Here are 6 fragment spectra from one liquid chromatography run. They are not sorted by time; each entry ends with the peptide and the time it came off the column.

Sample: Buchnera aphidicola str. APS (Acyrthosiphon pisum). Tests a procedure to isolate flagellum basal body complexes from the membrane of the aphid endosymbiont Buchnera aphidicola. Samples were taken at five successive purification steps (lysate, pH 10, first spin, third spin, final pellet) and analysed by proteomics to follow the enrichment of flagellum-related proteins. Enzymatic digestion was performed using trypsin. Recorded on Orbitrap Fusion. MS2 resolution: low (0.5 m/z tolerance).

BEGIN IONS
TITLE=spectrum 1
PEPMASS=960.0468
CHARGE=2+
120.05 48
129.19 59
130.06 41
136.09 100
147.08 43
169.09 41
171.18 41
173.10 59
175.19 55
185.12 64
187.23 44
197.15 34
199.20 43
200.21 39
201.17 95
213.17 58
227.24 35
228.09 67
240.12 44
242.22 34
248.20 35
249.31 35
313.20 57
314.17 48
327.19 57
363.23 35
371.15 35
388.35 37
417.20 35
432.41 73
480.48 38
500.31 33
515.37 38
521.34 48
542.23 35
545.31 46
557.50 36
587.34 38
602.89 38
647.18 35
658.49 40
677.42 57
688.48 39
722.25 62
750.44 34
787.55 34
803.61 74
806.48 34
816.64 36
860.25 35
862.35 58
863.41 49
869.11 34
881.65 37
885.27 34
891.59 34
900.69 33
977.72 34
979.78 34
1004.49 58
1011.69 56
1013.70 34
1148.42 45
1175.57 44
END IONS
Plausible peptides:
1. AEIYSNIDKNIILTAIK | 0.99
Explained peaks: [(136.09, "imm(Y)"), (147.08, "y1"), (173.10, "a2"), (201.17, "b2"), (242.22, "y2-18"), (313.20, "y3-18"), (432.41, "y4"), (545.31, "y5"), (658.49, "y6"), (803.61, "y14^2+"), (860.25, "y15^2+"), (1013.70, "y9"), (1148.42, "b10")]
RT (min): 40.6

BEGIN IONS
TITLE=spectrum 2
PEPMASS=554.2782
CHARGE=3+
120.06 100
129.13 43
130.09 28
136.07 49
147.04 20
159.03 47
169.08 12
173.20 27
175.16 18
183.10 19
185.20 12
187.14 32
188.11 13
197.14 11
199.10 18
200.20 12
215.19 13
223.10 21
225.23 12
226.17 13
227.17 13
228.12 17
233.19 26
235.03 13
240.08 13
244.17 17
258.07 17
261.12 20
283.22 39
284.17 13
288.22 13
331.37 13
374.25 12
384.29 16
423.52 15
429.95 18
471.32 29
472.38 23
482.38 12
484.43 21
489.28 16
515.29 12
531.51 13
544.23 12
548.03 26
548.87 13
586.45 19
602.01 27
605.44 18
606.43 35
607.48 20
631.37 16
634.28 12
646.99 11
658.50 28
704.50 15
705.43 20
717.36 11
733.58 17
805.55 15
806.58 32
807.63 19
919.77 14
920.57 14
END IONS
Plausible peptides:
1. FYFVHSYM[Oxidation]VPINK | 0.98
Explained peaks: [(120.06, "imm(F)"), (129.13, "y1-18"), (136.07, "imm(Y)"), (147.04, "y1"), (261.12, "y2"), (283.22, "a2"), (374.25, "y3"), (471.32, "y4"), (484.43, "y8^2+"), (717.36, "y6")]
RT (min): 33.3

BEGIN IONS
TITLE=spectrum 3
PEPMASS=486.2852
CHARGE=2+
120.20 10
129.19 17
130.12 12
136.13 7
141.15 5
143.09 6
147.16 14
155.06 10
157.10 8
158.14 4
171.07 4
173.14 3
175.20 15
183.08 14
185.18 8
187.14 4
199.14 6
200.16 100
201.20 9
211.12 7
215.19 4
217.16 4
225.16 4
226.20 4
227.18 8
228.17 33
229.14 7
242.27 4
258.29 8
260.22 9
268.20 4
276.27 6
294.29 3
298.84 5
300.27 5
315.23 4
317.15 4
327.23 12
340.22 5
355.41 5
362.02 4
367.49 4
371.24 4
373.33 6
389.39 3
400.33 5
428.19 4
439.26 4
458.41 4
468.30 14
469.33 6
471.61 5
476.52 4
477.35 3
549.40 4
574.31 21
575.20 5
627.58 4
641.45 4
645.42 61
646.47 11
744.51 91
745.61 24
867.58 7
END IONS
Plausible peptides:
1. NIVASGLAAR | 0.99
Explained peaks: [(157.10, "y1-18"), (175.20, "y1"), (200.16, "a2"), (211.12, "b2-17"), (228.17, "b2"), (300.27, "y3-17"), (317.15, "y3"), (327.23, "b3"), (468.30, "b5-17"), (574.31, "y6"), (575.20, "y6 13C"), (645.42, "y7"), (646.47, "y7 13C"), (744.51, "y8"), (745.61, "y8 13C")]
RT (min): 22.0

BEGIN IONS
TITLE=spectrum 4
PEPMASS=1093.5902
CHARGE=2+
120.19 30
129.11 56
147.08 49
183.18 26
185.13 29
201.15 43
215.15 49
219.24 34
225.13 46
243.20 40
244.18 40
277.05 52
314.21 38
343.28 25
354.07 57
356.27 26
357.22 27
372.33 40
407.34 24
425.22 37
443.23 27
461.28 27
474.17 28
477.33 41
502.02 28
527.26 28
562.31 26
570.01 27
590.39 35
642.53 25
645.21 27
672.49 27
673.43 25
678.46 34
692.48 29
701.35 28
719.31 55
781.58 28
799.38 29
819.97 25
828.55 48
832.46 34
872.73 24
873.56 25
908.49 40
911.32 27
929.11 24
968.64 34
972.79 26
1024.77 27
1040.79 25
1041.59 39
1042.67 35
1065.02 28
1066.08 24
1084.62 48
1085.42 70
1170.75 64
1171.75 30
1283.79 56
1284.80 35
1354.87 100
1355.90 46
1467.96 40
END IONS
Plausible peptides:
1. ELEAFEIALENVRPTVEVK | 0.99
Explained peaks: [(120.19, "imm(F)"), (129.11, "y1-18"), (147.08, "y1"), (215.15, "a2"), (225.13, "b2-18"), (243.20, "b2"), (357.22, "y3-18"), (372.33, "b3"), (425.22, "b4-18"), (443.23, "b4"), (562.31, "a5"), (590.39, "b5"), (642.53, "y11^2+"), (672.49, "y6"), (701.35, "b6-18"), (719.31, "b6"), (828.55, "y7"), (832.46, "b7"), (872.73, "y15^2+"), (972.79, "y17^2+"), (1041.59, "y9"), (1084.62, "precursor-18^2+"), (1170.75, "y10"), (1171.75, "y10 13C"), (1283.79, "y11"), (1284.80, "y11 13C"), (1354.87, "y12"), (1355.90, "y12 13C"), (1467.96, "y13")]
RT (min): 46.9

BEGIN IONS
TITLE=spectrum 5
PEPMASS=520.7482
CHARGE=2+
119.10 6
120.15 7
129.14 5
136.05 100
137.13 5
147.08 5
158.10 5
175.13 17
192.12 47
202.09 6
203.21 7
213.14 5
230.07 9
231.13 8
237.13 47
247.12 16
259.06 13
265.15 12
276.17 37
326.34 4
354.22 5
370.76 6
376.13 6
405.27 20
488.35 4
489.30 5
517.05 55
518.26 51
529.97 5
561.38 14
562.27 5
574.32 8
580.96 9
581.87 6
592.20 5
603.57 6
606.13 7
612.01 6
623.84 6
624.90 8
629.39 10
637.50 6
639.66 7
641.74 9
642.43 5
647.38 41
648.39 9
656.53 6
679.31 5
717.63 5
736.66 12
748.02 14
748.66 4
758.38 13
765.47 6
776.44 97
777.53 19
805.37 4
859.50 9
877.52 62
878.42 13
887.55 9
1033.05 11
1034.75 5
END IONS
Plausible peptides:
1. YTEEIETR | 0.99
Explained peaks: [(158.10, "y1-17"), (175.13, "y1"), (237.13, "a2"), (247.12, "b2-18"), (265.15, "b2"), (276.17, "y2"), (376.13, "b3-18"), (405.27, "y3"), (629.39, "y5-18"), (647.38, "y5"), (648.39, "y5 13C"), (758.38, "y6-18"), (765.47, "b6"), (776.44, "y6"), (777.53, "y6 13C"), (859.50, "y7-18"), (877.52, "y7"), (878.42, "y7 13C")]
RT (min): 16.2

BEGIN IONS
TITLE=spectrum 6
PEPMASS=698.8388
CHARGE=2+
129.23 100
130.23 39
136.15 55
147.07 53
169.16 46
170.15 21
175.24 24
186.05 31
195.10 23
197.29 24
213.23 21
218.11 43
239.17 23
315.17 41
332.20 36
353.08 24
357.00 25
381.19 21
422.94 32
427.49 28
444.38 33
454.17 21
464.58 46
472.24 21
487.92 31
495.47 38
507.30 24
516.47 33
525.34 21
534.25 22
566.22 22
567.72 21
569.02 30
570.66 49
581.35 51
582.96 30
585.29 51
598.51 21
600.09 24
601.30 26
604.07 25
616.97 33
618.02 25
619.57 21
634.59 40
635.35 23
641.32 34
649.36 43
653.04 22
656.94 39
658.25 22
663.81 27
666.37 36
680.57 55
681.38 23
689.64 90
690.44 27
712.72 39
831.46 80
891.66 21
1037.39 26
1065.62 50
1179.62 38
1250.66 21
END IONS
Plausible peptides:
1. ERLDSTEYANAK | 0.98
Explained peaks: [(129.23, "y1-18"), (136.15, "imm(Y)"), (147.07, "y1"), (218.11, "y2"), (332.20, "y3"), (381.19, "b3-18"), (566.22, "y5"), (601.30, "b5"), (634.59, "y11^2+"), (689.64, "precursor-18^2+"), (831.46, "b7"), (1065.62, "b9"), (1179.62, "b10"), (1250.66, "b11")]
RT (min): 14.8